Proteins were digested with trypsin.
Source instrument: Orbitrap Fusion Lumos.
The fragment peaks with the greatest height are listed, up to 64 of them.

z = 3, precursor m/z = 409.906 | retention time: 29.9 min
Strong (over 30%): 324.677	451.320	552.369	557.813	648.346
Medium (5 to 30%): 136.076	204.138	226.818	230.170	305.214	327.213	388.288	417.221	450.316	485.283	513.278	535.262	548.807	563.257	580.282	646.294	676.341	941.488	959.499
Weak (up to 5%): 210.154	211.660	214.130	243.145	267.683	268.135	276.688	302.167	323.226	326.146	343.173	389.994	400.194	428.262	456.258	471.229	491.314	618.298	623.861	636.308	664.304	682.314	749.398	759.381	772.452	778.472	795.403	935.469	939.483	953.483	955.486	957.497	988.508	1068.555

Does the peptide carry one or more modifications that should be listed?
The answer is yes: a TMTpro tag on K8.

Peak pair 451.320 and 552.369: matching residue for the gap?
Gap of 101.049 observed, consistent with residue mass 101.048 for threonine (T).

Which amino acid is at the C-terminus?
K (lysine).

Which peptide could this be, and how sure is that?
LGREGYTK(tmtpro)
Assignment confidence: 0.99
Could also be: none

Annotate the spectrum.
Imm-Y	136.08
GR internal	214.13
y2-H2O^2	267.68
y2^2	276.69
intact tag	305.21
b3	327.21
GRE internal	343.17
GREG internal	400.19
a4	428.26
y1	451.32
b4	456.26
a5	485.28
b5	513.28
y7-H2O^2	548.81
y2	552.37
y7^2	557.81
a6	648.35
b6	676.34
b7-H2O	759.38
y4	772.45

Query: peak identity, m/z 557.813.
The peak at m/z 557.813 comes from y7^2, that is, the last 7 residues (GREGYTK), charge 2+.